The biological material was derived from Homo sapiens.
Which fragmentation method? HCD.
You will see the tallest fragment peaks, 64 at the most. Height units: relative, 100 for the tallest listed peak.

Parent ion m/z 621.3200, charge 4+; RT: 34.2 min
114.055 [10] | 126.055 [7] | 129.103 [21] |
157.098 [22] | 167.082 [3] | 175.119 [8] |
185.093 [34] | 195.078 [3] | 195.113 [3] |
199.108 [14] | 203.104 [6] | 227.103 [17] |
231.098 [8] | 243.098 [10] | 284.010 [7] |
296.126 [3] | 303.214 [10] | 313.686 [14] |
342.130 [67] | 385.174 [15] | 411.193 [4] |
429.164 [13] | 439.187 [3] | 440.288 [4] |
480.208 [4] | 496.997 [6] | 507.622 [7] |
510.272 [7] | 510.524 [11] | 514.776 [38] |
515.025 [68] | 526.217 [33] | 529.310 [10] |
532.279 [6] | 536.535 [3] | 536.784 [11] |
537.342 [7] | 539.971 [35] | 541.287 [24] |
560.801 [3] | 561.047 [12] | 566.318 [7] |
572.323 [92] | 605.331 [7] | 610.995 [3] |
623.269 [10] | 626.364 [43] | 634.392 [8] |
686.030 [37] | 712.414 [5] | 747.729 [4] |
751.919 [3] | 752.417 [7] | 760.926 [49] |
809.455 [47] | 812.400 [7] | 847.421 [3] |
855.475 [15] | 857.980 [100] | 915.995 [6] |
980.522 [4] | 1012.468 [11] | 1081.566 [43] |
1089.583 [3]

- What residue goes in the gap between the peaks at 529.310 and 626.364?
  A residue mass of 97.053, that of proline (P), matches the observed gap of 97.054.

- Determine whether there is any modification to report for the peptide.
  Yes, list acetylation on the N-terminus.

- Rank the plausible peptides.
  (ac)-AEPSPEDPPPTLKPETQPPEKR (99%)

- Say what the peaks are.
  b1 (114.055), int(PS-CO) (157.098), int(PS-H2O) (167.082), y1 (175.119), int(PS) (185.093), int(PP) (195.113), int(PT) (199.108), int(ET-CO) (203.104), int(EP) (227.103), int(ET) (231.098), b2 (243.098), y2 (303.214), y5 2+ (313.686), int(PED) (342.130), int(SPED) (429.164), int(PTLK) (440.288), y13 3+ (507.622), int(PSPED) (526.217), y4 (529.310), y9-H2O 2+ (532.279), y19 4+ (536.535), int(PPTLK) (537.342), y14 3+ (539.971), y9 2+ (541.287), y15 3+ (572.323), y10 2+ (605.331), int(PSPEDP) (623.269), y5 (626.364), int(PPPTLK) (634.392), y18 3+ (686.030), y13-H2O 2+ (751.919), y13-NH3 2+ (752.417), y13 2+ (760.926), y14 2+ (809.455), y7 (855.475), y15 2+ (857.980), y9 (1081.566)